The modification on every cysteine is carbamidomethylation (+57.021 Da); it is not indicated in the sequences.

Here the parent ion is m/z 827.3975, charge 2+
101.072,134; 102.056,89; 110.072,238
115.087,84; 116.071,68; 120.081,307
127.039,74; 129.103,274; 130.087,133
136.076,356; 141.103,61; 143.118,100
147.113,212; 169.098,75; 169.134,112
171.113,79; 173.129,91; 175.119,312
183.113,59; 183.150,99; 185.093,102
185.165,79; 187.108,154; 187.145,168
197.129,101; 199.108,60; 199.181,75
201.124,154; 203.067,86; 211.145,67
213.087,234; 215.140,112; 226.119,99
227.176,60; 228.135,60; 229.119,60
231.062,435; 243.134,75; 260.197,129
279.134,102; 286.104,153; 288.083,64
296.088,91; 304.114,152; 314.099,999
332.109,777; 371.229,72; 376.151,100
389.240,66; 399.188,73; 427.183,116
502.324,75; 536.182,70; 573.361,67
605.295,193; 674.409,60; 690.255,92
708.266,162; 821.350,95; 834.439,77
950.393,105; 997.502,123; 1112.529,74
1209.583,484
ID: DDTLPDYCTAIQ(deam)LK (strong, 90%)
PTMs: deamidation on Q12 | Chemical formula: C71H112N16O27S | Theoretical neutral mass: 1652.7604 Da | Share of listed intensity explained: 64% | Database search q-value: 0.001 | Organism: Saccharomyces cerevisiae | Neutral mass: 1652.780 Da
Interpreted peaks: [(129.10, "y1-H2O"), (130.09, "y1-NH3"), (136.08, "imm Y"), (147.11, "y1"), (183.15, "int. LP-CO"), (185.09, "int. PD-CO"), (187.15, "int. TL-CO"), (197.13, "int. TL-H2O"), (203.07, "a2"), (211.15, "int. LP"), (213.09, "int. PD"), (215.14, "int. TL"), (231.06, "b2"), (243.13, "int. IQ(deam)"), (260.20, "y2"), (304.11, "a3"), (314.10, "b3-H2O"), (332.11, "b3"), (371.23, "y3-H2O"), (376.15, "int. PDY"), (389.24, "y3"), (427.18, "b4-H2O"), (502.32, "y4"), (536.18, "int. PDYC"), (573.36, "y5"), (605.30, "y10²⁺"), (674.41, "y6"), (708.27, "int. PDYCTA"), (834.44, "y7"), (997.50, "y8"), (1112.53, "y9"), (1209.58, "y10")]

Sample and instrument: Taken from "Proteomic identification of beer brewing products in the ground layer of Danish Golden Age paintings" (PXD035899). The sample: material: painting ground layer (canvas). For digestion, trypsin was used. Spectra were acquired by HCD fragmentation; the instrument was Q Exactive HF.